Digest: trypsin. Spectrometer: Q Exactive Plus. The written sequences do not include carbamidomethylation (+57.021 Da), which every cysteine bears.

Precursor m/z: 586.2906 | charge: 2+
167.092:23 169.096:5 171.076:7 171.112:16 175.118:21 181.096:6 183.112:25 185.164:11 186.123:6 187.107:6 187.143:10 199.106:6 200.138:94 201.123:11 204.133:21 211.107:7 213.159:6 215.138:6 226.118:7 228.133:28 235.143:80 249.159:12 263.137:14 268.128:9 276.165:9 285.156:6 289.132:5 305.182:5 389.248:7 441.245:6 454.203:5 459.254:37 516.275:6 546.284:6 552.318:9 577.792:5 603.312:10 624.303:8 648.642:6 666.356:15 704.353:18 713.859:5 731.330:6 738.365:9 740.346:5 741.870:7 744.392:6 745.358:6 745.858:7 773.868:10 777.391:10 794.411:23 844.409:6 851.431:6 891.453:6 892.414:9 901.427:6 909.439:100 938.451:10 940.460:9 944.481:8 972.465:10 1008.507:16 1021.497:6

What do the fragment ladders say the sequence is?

A neutral mass of 1170.567 Da follows from the precursor at m/z 586.2906 with charge 2+.

y-ion ladder, read starting at the C-terminus, from H2O plus a proton (19.018):
y1 175.118: +156.100 = R
y2 276.165: +101.047 = T
y3 389.248: +113.083 = L/I
y5 666.356: +277.108 = a gap that may be N + Y (this step gives no order)
y6 794.411: +128.055 = Q
y7 909.439: +115.028 = D
y8 1008.507: +99.068 = V
Spacing between the final y ion and MH+: 163.07 = Y

That gives YVDQ[277.108 Da]LTR; these steps do not settle the rest. Each L may be isoleucine.

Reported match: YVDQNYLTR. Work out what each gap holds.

277.108 Da is NY, whose residues add up to 277.106.
Peptide mass: 1170.567 Da (calculated).

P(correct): 0.99
Peak annotations: y1 (175.118), a2 (235.143), b2 (263.137), y2 (276.165), y3 (389.248), y5 (666.356), y6-NH3 (777.391), y6 (794.411), y7-NH3 (892.414), y7 (909.439), y8 (1008.507)